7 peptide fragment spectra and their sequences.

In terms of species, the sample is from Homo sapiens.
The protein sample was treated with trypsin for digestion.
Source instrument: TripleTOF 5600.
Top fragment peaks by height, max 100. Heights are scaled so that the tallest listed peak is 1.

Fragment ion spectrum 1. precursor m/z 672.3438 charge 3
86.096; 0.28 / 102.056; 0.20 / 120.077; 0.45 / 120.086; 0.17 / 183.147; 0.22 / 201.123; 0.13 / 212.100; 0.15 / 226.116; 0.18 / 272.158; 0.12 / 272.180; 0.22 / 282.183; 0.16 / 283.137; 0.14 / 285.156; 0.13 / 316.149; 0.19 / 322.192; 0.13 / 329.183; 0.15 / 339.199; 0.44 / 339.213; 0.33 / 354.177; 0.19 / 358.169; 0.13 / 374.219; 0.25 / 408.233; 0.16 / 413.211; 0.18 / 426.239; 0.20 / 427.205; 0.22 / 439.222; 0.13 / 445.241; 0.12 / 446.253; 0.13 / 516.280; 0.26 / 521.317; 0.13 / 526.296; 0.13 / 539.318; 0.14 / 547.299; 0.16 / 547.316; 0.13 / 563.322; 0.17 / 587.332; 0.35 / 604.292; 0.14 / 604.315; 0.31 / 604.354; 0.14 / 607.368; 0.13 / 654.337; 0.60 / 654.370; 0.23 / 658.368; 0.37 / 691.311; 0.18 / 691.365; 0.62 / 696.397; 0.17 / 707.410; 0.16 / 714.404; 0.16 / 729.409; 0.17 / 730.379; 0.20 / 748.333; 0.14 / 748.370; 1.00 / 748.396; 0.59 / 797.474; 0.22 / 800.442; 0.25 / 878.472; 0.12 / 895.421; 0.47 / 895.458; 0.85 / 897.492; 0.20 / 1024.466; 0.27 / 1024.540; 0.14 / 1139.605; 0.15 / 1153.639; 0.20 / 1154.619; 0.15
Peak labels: {"86.096": "imm. L/I", "102.056": "imm. E", "316.149": "internal SLD", "329.183": "internal LQS", "426.239": "internal PLQS", "439.222": "y8-H2O++", "539.318": "internal PLQSL", "547.299": "y4+", "563.322": "b5+", "604.315": "y5+", "691.365": "y6+", "748.370": "y7+", "878.472": "b8+", "895.458": "y8+", "1024.466": "y9+"}
Leading candidate: [-17.0265]-QIPLQSLDLEFGSGFQPR - 90%
Modifications: cyclisation to pyroglutamate on the N-terminus
Formula: C92H139N23O28
Bond coverage: 8 of 17
Residues whose order the peaks leave open: Q1-Q5, S6-D8, F15-R18

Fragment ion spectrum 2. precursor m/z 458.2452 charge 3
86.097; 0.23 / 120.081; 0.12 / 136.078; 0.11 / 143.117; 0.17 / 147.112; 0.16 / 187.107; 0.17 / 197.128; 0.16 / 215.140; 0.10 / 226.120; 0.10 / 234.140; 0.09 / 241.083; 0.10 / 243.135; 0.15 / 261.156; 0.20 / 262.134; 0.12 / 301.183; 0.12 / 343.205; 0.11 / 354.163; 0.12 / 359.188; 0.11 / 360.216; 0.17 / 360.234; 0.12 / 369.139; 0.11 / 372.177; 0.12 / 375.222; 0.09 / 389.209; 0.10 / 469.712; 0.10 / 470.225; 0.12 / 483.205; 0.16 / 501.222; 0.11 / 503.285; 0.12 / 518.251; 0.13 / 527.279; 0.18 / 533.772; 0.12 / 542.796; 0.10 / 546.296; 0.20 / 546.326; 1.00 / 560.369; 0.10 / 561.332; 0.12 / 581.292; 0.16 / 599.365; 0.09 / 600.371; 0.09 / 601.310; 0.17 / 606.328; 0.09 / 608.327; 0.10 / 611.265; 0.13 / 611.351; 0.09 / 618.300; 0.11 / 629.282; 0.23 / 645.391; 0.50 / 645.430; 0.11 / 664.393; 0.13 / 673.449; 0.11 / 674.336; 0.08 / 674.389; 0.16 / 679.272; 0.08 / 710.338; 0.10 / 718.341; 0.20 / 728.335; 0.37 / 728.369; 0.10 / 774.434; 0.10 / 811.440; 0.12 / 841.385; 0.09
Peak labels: {"86.097": "imm. L/I", "147.112": "y1+", "215.140": "a2+", "243.135": "b2+", "261.156": "y2+", "354.163": "b3-H2O+", "372.177": "b3+", "483.205": "b4-H2O+", "501.222": "b4+", "546.326": "y5+", "611.265": "b5-H2O+", "629.282": "b5+", "645.391": "y6+", "710.338": "b6-H2O+", "728.335": "b6+"}
Leading candidate: ELEEQVVSVVNK - 99%
Modifications: none
Formula: C59H101N15O22
Bond coverage: 8 of 11
Residues whose order the peaks leave open: E1-L2, S8-V10

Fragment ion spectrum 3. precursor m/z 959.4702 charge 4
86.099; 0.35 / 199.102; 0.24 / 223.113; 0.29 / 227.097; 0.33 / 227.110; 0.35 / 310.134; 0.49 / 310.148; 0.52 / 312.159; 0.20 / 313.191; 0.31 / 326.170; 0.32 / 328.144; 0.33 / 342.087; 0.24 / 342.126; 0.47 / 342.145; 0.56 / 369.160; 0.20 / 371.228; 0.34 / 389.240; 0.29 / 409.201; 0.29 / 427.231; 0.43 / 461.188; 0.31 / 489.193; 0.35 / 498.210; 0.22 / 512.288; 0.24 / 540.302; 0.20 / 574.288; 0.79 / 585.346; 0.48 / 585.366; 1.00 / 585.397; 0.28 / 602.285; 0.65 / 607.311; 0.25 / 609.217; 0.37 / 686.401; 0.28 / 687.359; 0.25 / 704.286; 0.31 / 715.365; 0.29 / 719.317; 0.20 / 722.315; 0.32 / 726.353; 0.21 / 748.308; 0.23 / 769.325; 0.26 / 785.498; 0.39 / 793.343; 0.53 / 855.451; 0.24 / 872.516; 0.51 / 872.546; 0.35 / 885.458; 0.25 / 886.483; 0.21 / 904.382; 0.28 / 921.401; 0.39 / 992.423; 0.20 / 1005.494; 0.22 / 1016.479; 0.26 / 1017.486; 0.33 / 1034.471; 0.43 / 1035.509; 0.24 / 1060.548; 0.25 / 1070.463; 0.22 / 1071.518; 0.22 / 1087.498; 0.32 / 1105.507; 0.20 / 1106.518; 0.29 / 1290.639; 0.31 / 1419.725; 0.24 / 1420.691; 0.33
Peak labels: {"86.099": "imm. L/I", "326.170": "internal VPE", "371.228": "y3-H2O+", "389.240": "y3+", "585.366": "y5+", "602.285": "internal PEDFI", "609.217": "b5+", "686.401": "y6+", "704.286": "b6-H2O+", "715.365": "internal PEDFIL", "793.343": "b7+", "872.516": "y8+", "904.382": "b8-NH3+", "921.401": "b8+", "1016.479": "b9-H2O+", "1017.486": "b9-H2O+ iso1", "1034.471": "b9+", "1087.498": "b10-H2O+", "1105.507": "b10+", "1290.639": "y12+"}
Leading candidate: SYDDQLAQIAPETVPEDFILGIEDDTSSVTPVELK - 90%
Modifications: none
Formula: C169H264N38O63
Bond coverage: 10 of 34
Residues whose order the peaks leave open: S1-Q5, L6-A7, P11-E23, D24-S27, S28-V29, P31-V32, E33-K35

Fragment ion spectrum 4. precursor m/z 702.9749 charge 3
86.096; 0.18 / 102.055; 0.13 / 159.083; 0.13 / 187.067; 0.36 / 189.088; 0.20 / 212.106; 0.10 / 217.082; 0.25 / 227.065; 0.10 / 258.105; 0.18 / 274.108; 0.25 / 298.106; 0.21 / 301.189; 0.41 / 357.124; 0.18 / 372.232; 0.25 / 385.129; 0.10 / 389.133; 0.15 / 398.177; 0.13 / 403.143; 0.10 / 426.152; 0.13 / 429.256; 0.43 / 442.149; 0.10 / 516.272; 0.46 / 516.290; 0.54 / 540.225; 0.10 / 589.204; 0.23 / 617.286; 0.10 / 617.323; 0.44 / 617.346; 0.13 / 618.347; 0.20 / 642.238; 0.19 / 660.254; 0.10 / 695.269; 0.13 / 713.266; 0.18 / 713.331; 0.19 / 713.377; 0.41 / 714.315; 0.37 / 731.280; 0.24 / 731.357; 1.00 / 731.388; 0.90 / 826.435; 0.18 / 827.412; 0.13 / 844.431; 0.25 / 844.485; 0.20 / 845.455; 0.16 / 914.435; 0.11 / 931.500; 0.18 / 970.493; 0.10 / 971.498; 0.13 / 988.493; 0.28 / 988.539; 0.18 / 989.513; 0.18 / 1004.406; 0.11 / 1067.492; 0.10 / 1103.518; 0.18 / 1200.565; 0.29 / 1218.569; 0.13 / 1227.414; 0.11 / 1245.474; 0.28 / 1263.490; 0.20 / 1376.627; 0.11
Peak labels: {"86.096": "imm. L/I", "102.055": "imm. E", "189.088": "a2+", "217.082": "b2+", "274.108": "b3+", "301.189": "y3+", "385.129": "b4-H2O+", "403.143": "b4+", "442.149": "b5-H2O+", "516.272": "y6+", "589.204": "b6+", "617.323": "y7+", "642.238": "b7-H2O+", "660.254": "b7+", "713.266": "b8-H2O+", "731.280": "b8+", "731.357": "y8+", "826.435": "y9-H2O+", "827.412": "y9-NH3+", "931.500": "y10+", "970.493": "y11-H2O+", "971.498": "y11-NH3+", "988.493": "y11+", "1103.518": "y12+", "1200.565": "y13-H2O+", "1218.569": "y13+", "1245.474": "b14-H2O+", "1376.627": "y15+"}
Leading candidate: SEGEGEAASADDGSLNTSGAGPK - 99%
Modifications: none
Formula: C82H131N25O40
Bond coverage: 14 of 22
Residues whose order the peaks leave open: S1-E2, G5-E6, S9-A10, S14-L15, S18-A20, G21-K23

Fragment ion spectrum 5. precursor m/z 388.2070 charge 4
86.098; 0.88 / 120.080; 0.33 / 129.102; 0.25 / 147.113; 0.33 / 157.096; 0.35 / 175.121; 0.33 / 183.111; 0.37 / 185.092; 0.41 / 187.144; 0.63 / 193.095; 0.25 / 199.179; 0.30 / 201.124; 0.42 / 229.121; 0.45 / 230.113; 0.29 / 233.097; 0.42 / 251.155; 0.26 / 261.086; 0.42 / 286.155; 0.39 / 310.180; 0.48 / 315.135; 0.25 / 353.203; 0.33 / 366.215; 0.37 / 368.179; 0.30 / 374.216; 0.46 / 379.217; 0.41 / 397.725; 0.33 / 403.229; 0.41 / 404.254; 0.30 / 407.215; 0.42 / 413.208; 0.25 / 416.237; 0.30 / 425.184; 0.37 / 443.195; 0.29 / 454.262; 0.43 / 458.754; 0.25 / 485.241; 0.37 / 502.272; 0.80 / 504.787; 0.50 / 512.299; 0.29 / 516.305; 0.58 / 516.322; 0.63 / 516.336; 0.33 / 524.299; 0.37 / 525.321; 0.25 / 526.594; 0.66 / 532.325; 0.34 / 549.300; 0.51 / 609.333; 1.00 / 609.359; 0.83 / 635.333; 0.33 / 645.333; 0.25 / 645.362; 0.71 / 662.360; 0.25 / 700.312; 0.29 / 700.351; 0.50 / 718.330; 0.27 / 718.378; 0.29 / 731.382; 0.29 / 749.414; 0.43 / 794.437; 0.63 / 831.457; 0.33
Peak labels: {"86.098": "imm. L/I", "175.121": "y1+", "315.135": "b4+", "397.725": "y7++", "425.184": "b6-H2O+", "443.195": "b6+", "454.262": "y8++", "504.787": "y9++", "512.299": "y4+", "609.359": "y5+", "731.382": "y15-NH3++", "794.437": "y7+"}
Leading candidate: AGGEAGVTLGQPHLSR - 99%
Modifications: none
Formula: C65H108N22O22
Bond coverage: 8 of 15
Residues whose order the peaks leave open: A1-E4, A5-G6, G10-Q11, H13-S15

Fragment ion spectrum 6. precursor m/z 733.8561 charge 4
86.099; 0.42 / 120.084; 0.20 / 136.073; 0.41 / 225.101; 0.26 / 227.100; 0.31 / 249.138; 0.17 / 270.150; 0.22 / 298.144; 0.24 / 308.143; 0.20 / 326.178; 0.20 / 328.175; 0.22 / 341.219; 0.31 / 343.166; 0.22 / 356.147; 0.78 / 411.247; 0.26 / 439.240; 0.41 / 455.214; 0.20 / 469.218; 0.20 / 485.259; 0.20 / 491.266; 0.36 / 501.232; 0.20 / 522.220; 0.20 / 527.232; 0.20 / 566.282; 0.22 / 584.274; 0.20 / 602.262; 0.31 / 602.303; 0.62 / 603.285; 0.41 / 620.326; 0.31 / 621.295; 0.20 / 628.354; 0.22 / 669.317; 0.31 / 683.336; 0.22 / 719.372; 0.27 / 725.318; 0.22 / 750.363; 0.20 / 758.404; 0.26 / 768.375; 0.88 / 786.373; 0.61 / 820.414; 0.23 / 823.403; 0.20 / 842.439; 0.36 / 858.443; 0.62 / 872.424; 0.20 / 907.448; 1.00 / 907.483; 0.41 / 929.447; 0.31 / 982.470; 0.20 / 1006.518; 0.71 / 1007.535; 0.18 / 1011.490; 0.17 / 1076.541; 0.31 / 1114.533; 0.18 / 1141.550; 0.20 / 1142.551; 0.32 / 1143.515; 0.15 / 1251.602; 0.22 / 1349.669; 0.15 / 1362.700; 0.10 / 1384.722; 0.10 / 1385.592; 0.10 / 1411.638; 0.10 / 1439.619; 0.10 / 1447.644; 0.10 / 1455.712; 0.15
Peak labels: {"86.099": "imm. L/I", "136.073": "imm. Y", "225.101": "b2+", "298.144": "a3+", "491.266": "y4+", "584.274": "b5-H2O+", "602.303": "y5-H2O+", "603.285": "y5-NH3+", "719.372": "y6+", "768.375": "b7-H2O+", "786.373": "b7+", "820.414": "y7+", "907.448": "y8+", "1006.518": "y9+", "1251.602": "y11+"}
Leading candidate: HSTIYPSPEELEAVQNMVSTVEC[+57.0215]ALK - 90%
Modifications: carbamidomethylation on C23
Formula: C126H202N32O44S2
Bond coverage: 8 of 25
Residues whose order the peaks leave open: H1-S2, T3-S7, P8-Q15, N16-M17, V21-E22, C23-K26

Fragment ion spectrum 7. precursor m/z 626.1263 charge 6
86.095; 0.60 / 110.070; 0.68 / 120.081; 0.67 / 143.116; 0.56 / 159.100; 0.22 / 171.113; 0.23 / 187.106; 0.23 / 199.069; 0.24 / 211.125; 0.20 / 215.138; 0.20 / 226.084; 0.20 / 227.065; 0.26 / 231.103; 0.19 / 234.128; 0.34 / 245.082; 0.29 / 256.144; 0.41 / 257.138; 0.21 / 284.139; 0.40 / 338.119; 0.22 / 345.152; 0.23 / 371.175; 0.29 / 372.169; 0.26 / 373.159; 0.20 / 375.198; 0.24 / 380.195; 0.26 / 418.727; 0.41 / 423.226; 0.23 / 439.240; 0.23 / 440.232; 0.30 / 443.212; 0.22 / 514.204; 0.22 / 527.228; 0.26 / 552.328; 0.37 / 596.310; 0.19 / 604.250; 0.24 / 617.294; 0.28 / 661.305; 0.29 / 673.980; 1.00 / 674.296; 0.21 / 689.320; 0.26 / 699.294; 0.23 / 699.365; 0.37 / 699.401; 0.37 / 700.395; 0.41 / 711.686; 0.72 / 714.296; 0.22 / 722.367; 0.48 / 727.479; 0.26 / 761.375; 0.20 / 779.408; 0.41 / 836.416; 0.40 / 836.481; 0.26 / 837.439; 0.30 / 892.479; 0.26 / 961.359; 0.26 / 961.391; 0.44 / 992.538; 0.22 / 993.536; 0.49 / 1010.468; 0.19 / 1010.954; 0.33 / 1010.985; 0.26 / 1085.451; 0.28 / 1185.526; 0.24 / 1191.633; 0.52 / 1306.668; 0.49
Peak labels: {"86.095": "imm. L/I", "110.070": "imm. H", "120.081": "imm. F", "143.116": "a2+", "171.113": "b2+", "371.175": "internal PWS", "418.727": "y6++", "439.240": "y3+", "552.328": "y4+", "596.310": "y11++", "673.980": "y18+++", "699.401": "y5+", "711.686": "y19+++", "722.367": "y13++", "992.538": "y8+", "1010.468": "y18++", "1191.633": "y11+", "1306.668": "y12+"}
Leading candidate: GLPWSC[+57.0215]SVEDVQNFLSDC[+57.0215]TIHDGAAGVHFIYTR - 90%
Modifications: carbamidomethylation on C6 and carbamidomethylation on C18
Formula: C165H243N45O52S2
Bond coverage: 11 of 32
Residues whose order the peaks leave open: G1-L2, P3-F14, S16-I20, G23-A25, G26-V27, Y31-R33